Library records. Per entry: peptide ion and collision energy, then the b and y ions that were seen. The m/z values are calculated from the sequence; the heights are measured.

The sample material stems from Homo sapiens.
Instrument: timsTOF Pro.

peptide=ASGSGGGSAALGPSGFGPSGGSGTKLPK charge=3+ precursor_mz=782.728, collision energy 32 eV
> 244.166 / 549 "y2"
> 474.194 / 450 "b7"
> 514.790 / 697 "y11++"
> 561.226 / 661 "b8"
> 632.263 / 345 "b9"
> 645.346 / 647 "y14++"
> 703.301 / 584 "b10"
> 737.388 / 668 "y16++"
> 765.899 / 908 "y17++"
> 787.467 / 528 "y8"
> 816.385 / 506 "b11"
> 822.441 / 725 "y18++"
> 844.489 / 373 "y9"
> 857.960 / 556 "y19++"
> 873.406 / 767 "b12"
> 893.478 / 520 "y20++"
> 936.994 / 999 "y21++"
> 965.505 / 598 "y22++"
> 994.016 / 556 "y23++"
> 1022.527 / 436 "y24++"
> 1028.573 / 331 "y11"
> 1066.043 / 556 "y25++"
> 1085.595 / 302 "y12"
> 1094.553 / 626 "y26++"
> 1138.069 / 436 "y27++"
> 1261.581 / 485 "b16"
> 1530.791 / 183 "y17"

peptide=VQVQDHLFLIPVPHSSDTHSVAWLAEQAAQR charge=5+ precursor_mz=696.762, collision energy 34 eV
> 327.203 / 424 "b3"
> 354.177 / 999 "b6++"
> 374.215 / 884 "y3"
> 445.252 / 424 "y4"
> 540.795 / 654 "b9++"
> 573.310 / 862 "y5"
> 702.353 / 568 "y6"
> 707.347 / 568 "b6"
> 773.390 / 661 "y7"
> 820.431 / 568 "b7"
> 885.432 / 302 "y16++"
> 886.474 / 690 "y8"
> 928.948 / 769 "y17++"
> 956.999 / 740 "b17++"
> 967.500 / 295 "b8"
> 1007.523 / 589 "b18++"
> 1046.004 / 489 "y19++"
> 1072.553 / 618 "y9"
> 1080.584 / 453 "b9"
> 1143.591 / 539 "y10"
> 1144.064 / 762 "y21++"
> 1193.668 / 518 "b10"
> 1290.720 / 187 "b11"
> 1329.691 / 352 "y12"

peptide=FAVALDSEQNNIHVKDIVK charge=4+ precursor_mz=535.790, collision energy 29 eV
> 318.181 / 653 "b3"
> 359.265 / 850 "y3"
> 389.218 / 606 "b4"
> 476.303 / 71 "y8++"
> 502.302 / 928 "b5"
> 602.387 / 307 "y5"
> 654.375 / 818 "y11++"
> 701.456 / 999 "y6"
> 718.896 / 433 "y12++"
> 876.468 / 779 "y15++"
> 911.987 / 417 "y16++"

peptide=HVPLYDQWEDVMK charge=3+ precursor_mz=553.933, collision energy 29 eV
> 237.135 / 395 "b2"
> 278.153 / 586 "y2"
> 377.222 / 400 "y3"
> 427.214 / 400 "b7++"
> 447.271 / 639 "b4"
> 492.249 / 462 "y4"
> 610.335 / 537 "b5"
> 621.291 / 999 "y5"
> 712.332 / 502 "y11++"
> 725.362 / 40 "b6"
> 807.371 / 102 "y6"
> 853.420 / 289 "b7"
> 935.429 / 253 "y7"
> 1050.456 / 169 "y8"

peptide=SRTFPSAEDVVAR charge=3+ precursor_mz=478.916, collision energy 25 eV
> 338.674 / 870 "b6++"
> 345.188 / 786 "b3"
> 345.224 / 796 "y3"
> 444.293 / 870 "y4"
> 492.257 / 518 "b4"
> 559.320 / 999 "y5"
> 676.341 / 518 "b6"
> 688.362 / 823 "y6"
> 747.378 / 601 "b7"
> 759.400 / 694 "y7"
> 846.432 / 657 "y8"

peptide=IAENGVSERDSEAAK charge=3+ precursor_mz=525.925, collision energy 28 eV
> 496.736 / 454 "y9++"
> 505.262 / 130 "y5"
> 631.802 / 308 "y12++"
> 696.323 / 999 "y13++"
> 731.842 / 351 "y14++"
> 776.390 / 248 "y7"
> 905.432 / 313 "y8"
> 992.464 / 189 "y9"

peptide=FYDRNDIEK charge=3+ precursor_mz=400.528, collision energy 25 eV
> 387.709 / 337 "y6++"
> 389.239 / 462 "y3"
> 445.222 / 609 "y7++"
> 504.266 / 387 "y4"
> 526.754 / 999 "y8++"
> 696.310 / 290 "b5"
> 811.337 / 39 "b6"
> 889.437 / 172 "y7"
> 924.421 / 179 "b7"